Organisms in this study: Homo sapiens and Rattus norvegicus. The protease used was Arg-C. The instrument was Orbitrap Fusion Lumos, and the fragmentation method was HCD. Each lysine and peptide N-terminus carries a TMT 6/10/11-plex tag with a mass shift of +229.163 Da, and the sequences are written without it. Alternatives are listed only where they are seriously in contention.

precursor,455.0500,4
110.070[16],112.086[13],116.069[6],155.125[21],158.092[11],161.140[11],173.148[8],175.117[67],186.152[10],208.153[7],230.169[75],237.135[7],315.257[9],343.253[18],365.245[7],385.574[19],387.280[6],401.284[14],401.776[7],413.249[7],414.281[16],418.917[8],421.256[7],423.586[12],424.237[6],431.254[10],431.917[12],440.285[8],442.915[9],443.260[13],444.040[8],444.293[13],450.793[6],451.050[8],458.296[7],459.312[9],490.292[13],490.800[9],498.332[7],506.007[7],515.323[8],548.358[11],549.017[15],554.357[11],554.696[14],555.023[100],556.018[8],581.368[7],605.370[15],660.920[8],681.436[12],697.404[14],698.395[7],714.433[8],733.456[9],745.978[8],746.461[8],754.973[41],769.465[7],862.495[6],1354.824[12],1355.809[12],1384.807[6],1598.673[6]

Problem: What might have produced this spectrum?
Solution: LTKHTKFVR (confidence 0.98)

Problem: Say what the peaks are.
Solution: [(230.169, "whole tag"), (175.117, "y1"), (343.253, "b1"), (110.070, "Imm-H"), (401.284, "b3++"), (112.086, "Imm-R-NH3"), (548.358, "b8+++"), (158.092, "y1-NH3"), (315.257, "a1"), (440.285, "y5++"), (421.256, "y3"), (450.793, "prec-NH3++++")]

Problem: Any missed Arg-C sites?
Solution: None were missed.

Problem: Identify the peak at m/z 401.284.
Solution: mz=401.284; ion=b3++; description=the first 3 residues (LTK), charge 2+